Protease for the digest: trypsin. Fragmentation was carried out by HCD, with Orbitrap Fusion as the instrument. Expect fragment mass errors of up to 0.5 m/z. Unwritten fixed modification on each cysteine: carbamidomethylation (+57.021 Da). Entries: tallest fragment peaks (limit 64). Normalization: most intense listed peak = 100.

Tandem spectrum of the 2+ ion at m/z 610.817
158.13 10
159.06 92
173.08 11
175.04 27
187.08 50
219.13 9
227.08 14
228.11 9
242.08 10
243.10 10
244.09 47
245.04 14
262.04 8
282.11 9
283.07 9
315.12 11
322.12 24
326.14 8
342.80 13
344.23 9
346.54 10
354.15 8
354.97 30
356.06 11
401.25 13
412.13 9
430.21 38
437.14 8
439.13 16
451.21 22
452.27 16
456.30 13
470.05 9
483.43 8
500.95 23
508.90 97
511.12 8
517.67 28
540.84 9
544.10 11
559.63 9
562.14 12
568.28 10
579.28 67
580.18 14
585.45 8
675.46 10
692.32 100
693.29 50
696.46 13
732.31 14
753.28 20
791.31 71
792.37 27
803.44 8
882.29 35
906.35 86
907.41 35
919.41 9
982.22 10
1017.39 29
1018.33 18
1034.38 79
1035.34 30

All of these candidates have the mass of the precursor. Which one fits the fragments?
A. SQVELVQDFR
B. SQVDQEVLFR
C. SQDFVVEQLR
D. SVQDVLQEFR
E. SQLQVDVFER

Best fit: D

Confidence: almost certain, 99%
Assigned peaks:
mz,ion
175.04,y1
322.12,y2
451.21,y3
579.28,y4
692.32,y5
791.31,y6
906.35,y7
1034.38,y8
517.67,y8++
187.08,b2
315.12,b3
430.21,b4
412.13,b4-H2O
511.12,b5-H2O
753.28,b7-NH3
159.06,a2
580.18,y4 M+1
693.29,y5 M+1
792.37,y6 M+1
907.41,y7 M+1
1035.34,y8 M+1